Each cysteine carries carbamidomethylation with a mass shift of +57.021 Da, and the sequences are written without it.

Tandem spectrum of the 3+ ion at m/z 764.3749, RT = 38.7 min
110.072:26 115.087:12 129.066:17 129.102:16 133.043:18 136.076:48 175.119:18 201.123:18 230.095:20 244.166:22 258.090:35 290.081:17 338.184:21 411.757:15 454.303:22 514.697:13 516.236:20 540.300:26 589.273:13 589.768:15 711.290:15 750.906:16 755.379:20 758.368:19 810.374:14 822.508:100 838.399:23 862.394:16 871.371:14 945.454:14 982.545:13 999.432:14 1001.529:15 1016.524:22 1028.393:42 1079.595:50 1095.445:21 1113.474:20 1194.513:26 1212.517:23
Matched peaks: immonium H 110.072; y1-H2O 129.102; immonium C(cam) 133.043; int PC-CO 230.095; y2 244.166; int PC 258.090; b2 290.081; y8(2+) 411.757; y4 454.303; y10(2+) 540.300; y14(2+) 750.906; parent-H2O(3+) 758.368; y8 822.508; y9 982.545; y18(2+) 1001.529; y10 1079.595; b9-H2O 1095.445; b10-H2O 1194.513; b10 1212.517
Proposed peptide: ECICEVHGQVPCPGITPLPK, probability 0.90
Elemental formula: C98H159N27O30S3
Bonds covered: 7 of 19
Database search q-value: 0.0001

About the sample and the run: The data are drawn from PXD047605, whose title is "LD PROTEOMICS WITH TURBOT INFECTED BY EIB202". Organism of origin: Scophthalmus maximus. Recorded for this sample: material: liver lipid droplets; time: 48 hours post-injection; treatment: PBS injection (control). Enzyme: trypsin. Run on Q Exactive HF, fragmented with HCD.